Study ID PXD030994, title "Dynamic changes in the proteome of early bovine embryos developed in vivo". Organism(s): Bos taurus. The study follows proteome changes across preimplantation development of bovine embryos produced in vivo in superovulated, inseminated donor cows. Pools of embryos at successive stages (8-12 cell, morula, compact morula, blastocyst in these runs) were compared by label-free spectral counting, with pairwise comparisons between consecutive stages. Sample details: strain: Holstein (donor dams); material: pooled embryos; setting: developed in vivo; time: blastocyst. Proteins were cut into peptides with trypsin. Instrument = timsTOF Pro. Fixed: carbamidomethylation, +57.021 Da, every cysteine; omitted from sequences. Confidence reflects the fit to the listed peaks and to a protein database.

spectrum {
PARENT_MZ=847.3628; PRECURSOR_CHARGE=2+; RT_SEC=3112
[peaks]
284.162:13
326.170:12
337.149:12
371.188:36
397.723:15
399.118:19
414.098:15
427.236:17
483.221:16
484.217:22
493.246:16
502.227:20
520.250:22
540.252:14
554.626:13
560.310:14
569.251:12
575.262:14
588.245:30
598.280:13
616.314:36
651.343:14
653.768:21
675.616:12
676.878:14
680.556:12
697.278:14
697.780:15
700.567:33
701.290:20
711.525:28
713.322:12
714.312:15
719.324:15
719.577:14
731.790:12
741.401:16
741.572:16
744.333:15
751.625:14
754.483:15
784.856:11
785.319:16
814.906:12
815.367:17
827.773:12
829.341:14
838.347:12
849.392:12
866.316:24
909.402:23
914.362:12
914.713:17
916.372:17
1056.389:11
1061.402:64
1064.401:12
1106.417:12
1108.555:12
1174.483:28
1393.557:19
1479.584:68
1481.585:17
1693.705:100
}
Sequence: TLSSMIM[+15.9949]EDTSGDYK
Confidence: good, 90%
Monoisotopic mass: 1692.7223 Da; Error: -6.6 ppm; Matched intensity: 35%; Bonds covered: 6 of 14; Residues whose order the peaks leave open: T1-L2, S3-M5, D9-T10, S11-K15
Labelled peaks: precursor at 1693.705, y(13) at 1479.584, y(9) at 1061.402, b(4)-H2O at 371.188, y(10) at 1174.483, b(8) at 909.402, b(5)-H2O at 502.227, precursor-CH4SO++ at 815.367, y(7) at 785.319, b(3)-H2O at 284.162, y(5) at 569.251, precursor-H2O++ at 838.347, y(8) at 914.362, y(13)-NH3++ at 731.790